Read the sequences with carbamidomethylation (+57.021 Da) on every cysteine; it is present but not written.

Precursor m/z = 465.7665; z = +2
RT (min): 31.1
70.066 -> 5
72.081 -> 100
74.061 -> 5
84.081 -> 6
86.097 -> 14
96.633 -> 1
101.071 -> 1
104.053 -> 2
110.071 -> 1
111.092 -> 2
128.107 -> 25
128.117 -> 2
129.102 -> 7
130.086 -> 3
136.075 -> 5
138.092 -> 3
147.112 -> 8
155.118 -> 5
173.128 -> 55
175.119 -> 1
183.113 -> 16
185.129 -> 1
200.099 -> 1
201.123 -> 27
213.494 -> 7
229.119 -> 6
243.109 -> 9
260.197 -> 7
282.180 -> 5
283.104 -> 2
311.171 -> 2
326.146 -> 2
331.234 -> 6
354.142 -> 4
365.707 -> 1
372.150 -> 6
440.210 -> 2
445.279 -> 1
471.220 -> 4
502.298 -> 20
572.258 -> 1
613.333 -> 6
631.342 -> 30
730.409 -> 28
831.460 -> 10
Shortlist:
  VTVEGNALK, probability 99%
PTMs: none
Theoretical neutral mass: 929.5182 Da
Mass error: +0.3 ppm
Bond coverage: 8 of 8
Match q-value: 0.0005
Neutral mass: 929.518 Da
Peak labels: 72.081 (imm(V)); 74.061 (imm(T)); 84.081 (imm(K-NH3)); 86.097 (imm(L/I)); 129.102 (y1-H2O); 130.086 (y1-NH3); 147.112 (y1); 173.128 (a2); 183.113 (b2-H2O); 185.129 (internal AL); 201.123 (b2); 229.119 (internal VE); 243.109 (internal GNA); 260.197 (y2); 282.180 (b3-H2O); 331.234 (y3); 365.707 (y7++); 372.150 (internal EGNA); 445.279 (y4); 502.298 (y5); 613.333 (y6-H2O); 631.342 (y6); 730.409 (y7); 831.460 (y8)

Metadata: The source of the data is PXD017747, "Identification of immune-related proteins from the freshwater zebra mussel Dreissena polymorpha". The sample analysed here came from Dreissena polymorpha. The protein sample was treated with trypsin for digestion. Measurements were performed with Q Exactive HF as the instrument.